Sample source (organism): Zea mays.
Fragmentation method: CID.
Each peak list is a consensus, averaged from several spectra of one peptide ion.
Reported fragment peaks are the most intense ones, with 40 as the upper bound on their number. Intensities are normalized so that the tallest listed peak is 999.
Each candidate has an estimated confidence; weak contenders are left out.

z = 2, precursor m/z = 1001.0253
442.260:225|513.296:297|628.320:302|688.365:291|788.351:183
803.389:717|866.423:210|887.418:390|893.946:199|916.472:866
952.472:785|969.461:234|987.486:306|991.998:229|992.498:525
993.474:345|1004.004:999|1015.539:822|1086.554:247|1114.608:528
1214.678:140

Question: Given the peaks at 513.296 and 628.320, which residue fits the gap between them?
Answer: The spacing of 115.024 matches aspartate (D), whose residue mass is 115.027.

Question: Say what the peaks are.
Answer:
b4	442.260
b5	513.296
b6	628.320
y6	688.365
b7	788.351
y7	803.389
b8	887.418
y16^2	893.946
y8	916.472
b9-NH3	969.461
precursor-H2O^2	991.998
precursor-NH3^2	992.498
y9	1015.539
y10	1114.608

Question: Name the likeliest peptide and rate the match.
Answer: LTLNADC[Carbamidomethyl]VVVLDNTALNR
P(correct): 99%

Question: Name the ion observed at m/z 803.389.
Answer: The peak at m/z 803.389 is the ion y7, which here means the last 7 residues (DNTALNR), charge 1+.

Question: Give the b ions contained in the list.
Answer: b4, b5, b6, b7 and b8.

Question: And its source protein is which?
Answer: Tubulin gamma-1 chain (TUBG1, Q41807), residues 195 to 212 (not unique: other genes encoding it, 2).

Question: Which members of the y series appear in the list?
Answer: y6, y7, y8, y9, y10 and y16.